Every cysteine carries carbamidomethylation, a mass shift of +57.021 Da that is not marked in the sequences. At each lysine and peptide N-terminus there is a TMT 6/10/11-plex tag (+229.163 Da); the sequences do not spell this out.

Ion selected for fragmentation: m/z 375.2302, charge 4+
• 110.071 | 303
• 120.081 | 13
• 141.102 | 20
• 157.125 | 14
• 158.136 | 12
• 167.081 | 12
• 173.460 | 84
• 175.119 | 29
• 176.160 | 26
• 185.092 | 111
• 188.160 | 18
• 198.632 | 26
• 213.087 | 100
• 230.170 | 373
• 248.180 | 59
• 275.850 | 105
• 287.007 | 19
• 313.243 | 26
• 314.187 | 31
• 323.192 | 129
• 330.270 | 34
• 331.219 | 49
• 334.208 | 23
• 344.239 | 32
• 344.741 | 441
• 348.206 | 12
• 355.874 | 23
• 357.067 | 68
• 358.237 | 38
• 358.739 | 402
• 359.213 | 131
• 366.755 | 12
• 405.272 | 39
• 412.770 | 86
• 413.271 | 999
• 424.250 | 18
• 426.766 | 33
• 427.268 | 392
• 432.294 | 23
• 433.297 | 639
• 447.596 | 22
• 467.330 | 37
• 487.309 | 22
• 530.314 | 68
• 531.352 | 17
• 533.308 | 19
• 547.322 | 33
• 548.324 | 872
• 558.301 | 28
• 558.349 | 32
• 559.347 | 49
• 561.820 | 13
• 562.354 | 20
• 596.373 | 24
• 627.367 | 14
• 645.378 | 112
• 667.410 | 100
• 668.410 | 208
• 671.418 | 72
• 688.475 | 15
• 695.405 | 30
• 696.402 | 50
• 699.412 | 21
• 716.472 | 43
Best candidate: EKHPDGK 0.99
Modifications: only the fixed ones; Molecular formula: C58[13C]12H115N14[15N]3O18; Precursor error: -0.2 ppm; Bonds covered: 6 of 6; Protein match: ATP-citrate synthase (ACLY, P53396); Residues: 330-336; Precursor neutral mass: 1496.892 Da; Residues the ladder does not order: none
Fragment annotation:
• 110.071 | 303 "imm(H)"
• 120.081 | 13 "n/a"
• 141.102 | 20 "n/a"
• 157.125 | 14 "n/a"
• 158.136 | 12 "n/a"
• 167.081 | 12 "n/a"
• 173.460 | 84 "n/a"
• 175.119 | 29 "n/a"
• 176.160 | 26 "n/a"
• 185.092 | 111 "int PD-CO"
• 188.160 | 18 "n/a"
• 198.632 | 26 "n/a"
• 213.087 | 100 "int PD"
• 230.170 | 373 "cleaved tag"
• 248.180 | 59 "n/a"
• 275.850 | 105 "n/a"
• 287.007 | 19 "n/a"
• 313.243 | 26 "n/a"
• 314.187 | 31 "y4-H2O²⁺"
• 323.192 | 129 "y4²⁺"
• 330.270 | 34 "n/a"
• 331.219 | 49 "a1"
• 334.208 | 23 "n/a"
• 344.239 | 32 "n/a"
• 344.741 | 441 "n/a"
• 348.206 | 12 "n/a"
• 355.874 | 23 "b5³⁺"
• 357.067 | 68 "n/a"
• 358.237 | 38 "n/a"
• 358.739 | 402 "b2²⁺"
• 359.213 | 131 "b1"
• 366.755 | 12 "n/a"
• 405.272 | 39 "n/a"
• 412.770 | 86 "n/a"
• 413.271 | 999 "n/a"
• 424.250 | 18 "n/a"
• 426.766 | 33 "n/a"
• 427.268 | 392 "b3²⁺"
• 432.294 | 23 "n/a"
• 433.297 | 639 "y2"
• 447.596 | 22 "n/a"
• 467.330 | 37 "n/a"
• 487.309 | 22 "n/a"
• 530.314 | 68 "y3-H2O"
• 531.352 | 17 "n/a"
• 533.308 | 19 "b5²⁺"
• 547.322 | 33 "n/a"
• 548.324 | 872 "y3"
• 558.301 | 28 "n/a"
• 558.349 | 32 "n/a"
• 559.347 | 49 "n/a"
• 561.820 | 13 "b6²⁺"
• 562.354 | 20 "n/a"
• 596.373 | 24 "n/a"
• 627.367 | 14 "y4-H2O"
• 645.378 | 112 "y4"
• 667.410 | 100 "n/a"
• 668.410 | 208 "n/a"
• 671.418 | 72 "n/a"
• 688.475 | 15 "a2"
• 695.405 | 30 "n/a"
• 696.402 | 50 "n/a"
• 699.412 | 21 "n/a"
• 716.472 | 43 "b2"

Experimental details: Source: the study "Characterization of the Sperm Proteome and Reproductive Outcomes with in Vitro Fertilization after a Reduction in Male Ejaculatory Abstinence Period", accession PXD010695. Sample from Homo sapiens. Sample conditions: material: sperm from semen; clinical group: normal. Proteolysis was carried out with trypsin. Spectra were acquired by HCD fragmentation; the instrument was Orbitrap Fusion.